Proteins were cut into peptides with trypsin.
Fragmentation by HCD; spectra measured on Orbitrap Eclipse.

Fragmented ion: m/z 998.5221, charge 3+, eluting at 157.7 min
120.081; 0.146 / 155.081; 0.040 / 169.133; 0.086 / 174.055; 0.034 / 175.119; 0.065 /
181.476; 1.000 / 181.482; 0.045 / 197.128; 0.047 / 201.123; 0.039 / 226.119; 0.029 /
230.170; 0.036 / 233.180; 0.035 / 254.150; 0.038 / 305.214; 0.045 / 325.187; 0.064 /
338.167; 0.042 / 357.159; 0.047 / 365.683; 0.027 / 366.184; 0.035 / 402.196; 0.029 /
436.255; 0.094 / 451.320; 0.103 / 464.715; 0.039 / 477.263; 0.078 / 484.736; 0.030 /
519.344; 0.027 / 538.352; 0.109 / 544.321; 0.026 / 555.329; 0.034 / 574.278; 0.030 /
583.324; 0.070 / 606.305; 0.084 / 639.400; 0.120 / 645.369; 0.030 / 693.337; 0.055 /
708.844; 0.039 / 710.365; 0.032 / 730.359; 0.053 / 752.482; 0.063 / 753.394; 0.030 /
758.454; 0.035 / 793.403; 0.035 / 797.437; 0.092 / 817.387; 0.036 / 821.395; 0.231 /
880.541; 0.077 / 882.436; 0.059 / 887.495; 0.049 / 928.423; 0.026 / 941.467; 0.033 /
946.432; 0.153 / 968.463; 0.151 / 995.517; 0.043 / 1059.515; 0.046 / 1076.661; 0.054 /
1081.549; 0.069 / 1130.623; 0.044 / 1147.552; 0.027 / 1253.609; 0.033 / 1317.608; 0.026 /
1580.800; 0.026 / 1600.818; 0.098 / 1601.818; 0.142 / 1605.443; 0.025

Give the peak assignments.
175.12 (y(1)) | 544.32 (y(5)) | 645.37 (y(6)) | 758.45 (y(7)) | 887.50 (y(8)) | 1600.82 (y(15)) | 477.26 (b(2)) | 606.31 (b(3)) | 693.34 (b(4)) | 821.40 (b(5)) | 968.46 (b(6)) | 1081.55 (b(7)) | 793.40 (a(5)) | 226.12 (int(APG)) | 120.08 (immonium F) | 305.21 (cleaved tag) | 1601.82 (y(15) iso1)

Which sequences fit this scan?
{"[TMTpro]-GDESQFLLQAPGSTELEELTAQVAR": 0.99}
Likely co-fragmented peptide: [TMTpro]-MFM[Oxidation]SELSGNVIDIC[Carbamidomethyl]PVGALTSK[TMTpro], 3+, precursor 998.53. Ions: 451.32 (y(1)) | 538.35 (y(2)) | 583.32 (b(2)) | 639.40 (y(3)) | 730.36 (b(3)) | 752.48 (y(4)) | 817.39 (b(4)) | 880.54 (y(6)) | 946.43 (b(5)) | 1059.52 (b(6)) | 1076.66 (y(8)) | 1317.61 (b(9))